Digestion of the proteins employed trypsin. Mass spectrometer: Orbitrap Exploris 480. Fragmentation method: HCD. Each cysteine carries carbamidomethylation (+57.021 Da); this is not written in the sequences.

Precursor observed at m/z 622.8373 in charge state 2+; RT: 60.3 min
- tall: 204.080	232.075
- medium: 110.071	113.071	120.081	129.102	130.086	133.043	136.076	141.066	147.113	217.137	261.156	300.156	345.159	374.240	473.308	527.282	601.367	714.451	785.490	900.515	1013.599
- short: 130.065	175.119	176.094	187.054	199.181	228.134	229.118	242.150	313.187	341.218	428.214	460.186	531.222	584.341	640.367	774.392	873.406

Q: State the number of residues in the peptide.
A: 11 amino acid residues.

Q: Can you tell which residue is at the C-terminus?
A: Residue: lysine (K).

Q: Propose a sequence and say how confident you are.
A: CALDAIQVLNK (prob. 0.99)

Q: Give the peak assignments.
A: {"129.102": "y1-H2O", "130.086": "y1-NH3", "133.043": "a1", "147.113": "y1", "204.080": "a2", "228.134": "int. QV", "229.118": "int. LD", "232.075": "b2", "242.150": "int. IQ", "261.156": "y2", "300.156": "int. ALD", "313.187": "int. AIQ", "341.218": "int. IQV", "345.159": "b3", "374.240": "y3", "428.214": "int. DAIQ", "460.186": "b4", "473.308": "y4", "531.222": "b5", "584.341": "y5-NH3", "601.367": "y5", "714.451": "y6", "785.490": "y7", "900.515": "y8", "1013.599": "y9"}

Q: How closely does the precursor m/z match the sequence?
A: Compared with the calculated m/z (622.8370), the error amounts to +0.5 ppm.

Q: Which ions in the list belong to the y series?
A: y1, y2, y3, y4, y5, y6, y7, y8 and y9.

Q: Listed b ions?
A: b2, b3, b4 and b5.